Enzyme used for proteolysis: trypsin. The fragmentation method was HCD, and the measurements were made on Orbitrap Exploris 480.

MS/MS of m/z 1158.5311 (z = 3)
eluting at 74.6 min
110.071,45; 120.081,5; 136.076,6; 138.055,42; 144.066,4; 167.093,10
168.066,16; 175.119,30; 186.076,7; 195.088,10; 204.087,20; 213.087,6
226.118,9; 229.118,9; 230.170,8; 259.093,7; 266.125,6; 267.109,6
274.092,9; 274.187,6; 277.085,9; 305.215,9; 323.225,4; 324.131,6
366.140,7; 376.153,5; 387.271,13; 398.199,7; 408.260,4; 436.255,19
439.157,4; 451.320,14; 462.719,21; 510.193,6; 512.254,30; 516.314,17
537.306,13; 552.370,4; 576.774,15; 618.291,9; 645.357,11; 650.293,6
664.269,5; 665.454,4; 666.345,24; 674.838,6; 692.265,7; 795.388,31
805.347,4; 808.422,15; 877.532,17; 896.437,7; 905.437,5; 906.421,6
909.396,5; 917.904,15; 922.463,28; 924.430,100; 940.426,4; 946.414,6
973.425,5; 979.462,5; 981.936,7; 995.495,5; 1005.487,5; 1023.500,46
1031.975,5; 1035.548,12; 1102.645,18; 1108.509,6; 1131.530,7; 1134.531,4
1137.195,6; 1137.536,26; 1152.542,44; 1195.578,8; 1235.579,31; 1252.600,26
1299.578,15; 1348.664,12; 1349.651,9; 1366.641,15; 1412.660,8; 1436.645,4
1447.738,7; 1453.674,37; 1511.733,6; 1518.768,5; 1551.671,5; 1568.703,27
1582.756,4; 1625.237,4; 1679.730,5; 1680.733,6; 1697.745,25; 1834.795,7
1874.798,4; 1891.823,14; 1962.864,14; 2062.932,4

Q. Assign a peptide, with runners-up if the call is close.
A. (tmtpro)-MTEEEVEM(ox)LVAGHEDSNGC(cam)INYEELVR, high

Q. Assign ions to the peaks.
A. 175.119: y1, 274.187: y2, 387.271: y3, 516.314: y4, 645.357: y5, 808.422: y6, 922.463: y7, 1035.548: y8, 1195.578: y9, 1252.600: y10, 1366.641: y11, 1453.674: y12, 1568.703: y13, 1697.745: y14, 1834.795: y15, 917.904: y15^2, 1891.823: y16, 946.414: y16^2, 1962.864: y17, 981.936: y17^2, 436.255: b1, 537.306: b2, 666.345: b3, 795.388: b4, 924.430: b5, 1023.500: b6, 1152.542: b7, 1299.578: b8, 1412.660: b9, 1511.733: b10, 1582.756: b11, 905.437: y7-NH3, 1235.579: y10-NH3, 618.291: y10-NH3^2, 1436.645: y12-NH3, 1551.671: y13-NH3, 1679.730: y14-H2O, 909.396: y15-NH3^2, 1874.798: y16-NH3, 973.425: y17-NH3^2, 906.421: b5-H2O, 1005.487: b6-H2O, 1134.531: b7-H2O, 1348.664: b9-CH4SO, 1447.738: b10-CH4SO, 1518.768: b11-CH4SO, 408.260: a1, 896.437: a5, 1137.195: precursor-CH4SO^3, 167.093: internal GH-CO, 195.088: internal GH, 229.118: internal EV, 259.093: internal EE, 266.125: internal AGH, 267.109: internal HE, 277.085: internal EM(ox), 324.131: internal GHE, 376.153: internal VEM(ox), 439.157: internal GHED, 110.071: immonium H, 136.076: immonium Y, 305.215: cleaved tag, 1680.733: y14-H2O isotope

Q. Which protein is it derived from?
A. Isoform Smooth muscle of Myosin light polypeptide 6 (MYL6, P60660-2), residues 120 to 146.